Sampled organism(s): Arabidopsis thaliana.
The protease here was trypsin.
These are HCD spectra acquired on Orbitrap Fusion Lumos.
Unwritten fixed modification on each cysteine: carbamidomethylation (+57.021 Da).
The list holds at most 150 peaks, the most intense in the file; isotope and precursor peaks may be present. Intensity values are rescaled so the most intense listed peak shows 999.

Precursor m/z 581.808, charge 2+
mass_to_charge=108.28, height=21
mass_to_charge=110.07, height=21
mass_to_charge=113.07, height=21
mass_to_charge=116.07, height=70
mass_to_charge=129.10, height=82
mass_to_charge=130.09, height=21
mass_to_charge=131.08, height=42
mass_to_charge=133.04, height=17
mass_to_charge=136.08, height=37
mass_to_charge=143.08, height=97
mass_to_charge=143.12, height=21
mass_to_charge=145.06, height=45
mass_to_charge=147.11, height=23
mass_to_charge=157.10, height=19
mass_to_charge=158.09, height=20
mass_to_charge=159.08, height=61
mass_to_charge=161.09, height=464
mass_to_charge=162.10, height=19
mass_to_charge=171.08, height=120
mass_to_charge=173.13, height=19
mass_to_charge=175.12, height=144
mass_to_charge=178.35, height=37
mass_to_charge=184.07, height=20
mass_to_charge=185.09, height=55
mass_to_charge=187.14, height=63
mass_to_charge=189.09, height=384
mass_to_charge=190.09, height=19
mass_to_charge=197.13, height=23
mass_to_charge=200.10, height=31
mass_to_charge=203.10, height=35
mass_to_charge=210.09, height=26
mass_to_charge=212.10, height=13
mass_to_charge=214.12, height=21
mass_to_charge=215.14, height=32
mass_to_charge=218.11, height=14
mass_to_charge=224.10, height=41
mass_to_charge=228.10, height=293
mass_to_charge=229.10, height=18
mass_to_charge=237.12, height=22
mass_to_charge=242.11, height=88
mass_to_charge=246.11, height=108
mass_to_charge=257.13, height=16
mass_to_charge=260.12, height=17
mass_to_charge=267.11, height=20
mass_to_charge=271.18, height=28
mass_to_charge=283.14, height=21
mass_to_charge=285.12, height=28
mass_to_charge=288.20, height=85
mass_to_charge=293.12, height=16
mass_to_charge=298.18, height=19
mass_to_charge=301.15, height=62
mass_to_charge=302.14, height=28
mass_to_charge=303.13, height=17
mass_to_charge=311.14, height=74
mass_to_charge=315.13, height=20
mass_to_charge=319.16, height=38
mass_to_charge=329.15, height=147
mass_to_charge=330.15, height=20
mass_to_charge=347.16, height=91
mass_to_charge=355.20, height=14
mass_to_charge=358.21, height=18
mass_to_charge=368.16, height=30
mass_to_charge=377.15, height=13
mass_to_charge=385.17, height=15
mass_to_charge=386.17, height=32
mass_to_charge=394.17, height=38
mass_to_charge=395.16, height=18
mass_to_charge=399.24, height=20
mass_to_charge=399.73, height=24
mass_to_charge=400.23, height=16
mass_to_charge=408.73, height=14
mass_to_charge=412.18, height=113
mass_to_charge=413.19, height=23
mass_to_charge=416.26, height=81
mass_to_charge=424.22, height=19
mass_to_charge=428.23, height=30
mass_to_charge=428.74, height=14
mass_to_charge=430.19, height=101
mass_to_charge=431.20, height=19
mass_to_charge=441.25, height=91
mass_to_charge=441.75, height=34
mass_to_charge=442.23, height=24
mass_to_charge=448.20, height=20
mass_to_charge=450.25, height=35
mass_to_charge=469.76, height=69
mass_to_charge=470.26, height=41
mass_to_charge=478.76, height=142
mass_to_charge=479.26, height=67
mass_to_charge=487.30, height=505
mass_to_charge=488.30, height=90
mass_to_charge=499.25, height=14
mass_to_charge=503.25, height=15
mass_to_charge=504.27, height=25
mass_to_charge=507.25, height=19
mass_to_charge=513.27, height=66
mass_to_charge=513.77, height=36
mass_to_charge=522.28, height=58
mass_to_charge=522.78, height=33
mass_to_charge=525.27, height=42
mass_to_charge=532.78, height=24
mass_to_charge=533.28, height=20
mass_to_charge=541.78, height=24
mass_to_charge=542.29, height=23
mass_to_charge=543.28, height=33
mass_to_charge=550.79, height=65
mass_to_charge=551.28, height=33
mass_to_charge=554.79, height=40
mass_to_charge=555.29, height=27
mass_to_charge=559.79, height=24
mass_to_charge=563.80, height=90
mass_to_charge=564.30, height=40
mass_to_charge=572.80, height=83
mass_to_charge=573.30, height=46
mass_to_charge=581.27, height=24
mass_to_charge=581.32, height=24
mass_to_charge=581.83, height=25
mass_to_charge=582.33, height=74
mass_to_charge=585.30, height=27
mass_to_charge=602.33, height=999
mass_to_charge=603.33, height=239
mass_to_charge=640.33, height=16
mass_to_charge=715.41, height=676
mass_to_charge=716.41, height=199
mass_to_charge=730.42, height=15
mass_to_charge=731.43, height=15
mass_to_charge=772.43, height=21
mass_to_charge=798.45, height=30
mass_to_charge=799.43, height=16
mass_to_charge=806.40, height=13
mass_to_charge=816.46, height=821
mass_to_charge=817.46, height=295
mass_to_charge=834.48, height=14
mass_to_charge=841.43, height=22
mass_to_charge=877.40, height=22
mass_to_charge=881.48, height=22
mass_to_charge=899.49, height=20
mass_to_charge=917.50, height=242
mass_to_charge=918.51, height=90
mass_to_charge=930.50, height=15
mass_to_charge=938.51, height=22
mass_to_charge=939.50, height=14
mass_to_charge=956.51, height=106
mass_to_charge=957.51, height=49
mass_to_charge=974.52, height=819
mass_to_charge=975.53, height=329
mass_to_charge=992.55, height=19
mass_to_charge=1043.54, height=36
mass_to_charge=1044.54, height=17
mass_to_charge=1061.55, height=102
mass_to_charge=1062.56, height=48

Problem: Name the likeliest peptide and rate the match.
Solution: TSGTTIDAQLR 0.99

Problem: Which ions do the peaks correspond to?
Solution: 602.33 (y5), 816.46 (y7), 974.52 (y9), 715.41 (y6), 487.30 (y4), 161.09 (a2), 189.09 (b2), 975.53 (y9 isotope), 817.46 (y7 isotope), 228.10 (b3-H2O), 917.50 (y8), 603.33 (y5 isotope), 716.41 (y6 isotope), 329.15 (b4-H2O), 175.12 (y1), 478.76 (y9-H2O 2+), 171.08 (b2-H2O), 246.11 (b3), 956.51 (y9-H2O), 1061.55 (y10), 430.19 (b5-H2O), 347.16 (b4), 488.30 (y4 isotope), 918.51 (y8 isotope), 242.11 (GTT-H2O internal), 288.20 (y2), 572.80 (prec-H2O 2+), 416.26 (y3), 479.26 (y9-H2O 2+ isotope), 187.14 (TI-CO internal), 159.08 (GT internal), 522.28 (y10-H2O 2+), 185.09 (TT-H2O internal), 957.51 (y9-H2O isotope), 1062.56 (y10 isotope), 573.30 (prec-H2O 2+ isotope), 145.06 (SG internal), 131.08 (GT-CO internal), 319.16 (a4), 1043.54 (y10-H2O), 203.10 (TT internal), 450.25 (y8-H2O 2+), 543.28 (b6-H2O), 522.78 (y10-H2O 2+ isotope), 215.14 (TI internal), 200.10 (AQ internal), 798.45 (y7-H2O), 271.18 (y2-NH3), 585.30 (y5-NH3), 399.73 (y7-H2O 2+), 197.13 (TI-H2O internal), 399.24 (y3-NH3), 158.09 (y1-NH3), 899.49 (y8-H2O), 448.20 (b5), 315.13 (DAQ internal), 162.10 (a2 isotope), 190.09 (b2 isotope), 431.20 (b5-H2O isotope), 358.21 (y6 2+), 229.10 (b3-H2O isotope), 1044.54 (y10-H2O isotope), 260.12 (GTT internal), 799.43 (y7-NH3), 400.23 (y7-H2O 2+ isotope), 218.11 (a3), 408.73 (y7 2+)

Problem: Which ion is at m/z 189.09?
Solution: Peak at m/z 189.09, assigned b2: the first 2 residues (TS), charge 1+.

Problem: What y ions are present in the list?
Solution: y1, y2, y3, y4, y5, y6, y7, y8, y9 and y10.

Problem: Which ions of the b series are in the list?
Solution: b2, b3, b4 and b5.

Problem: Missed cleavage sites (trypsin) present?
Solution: Count: 0.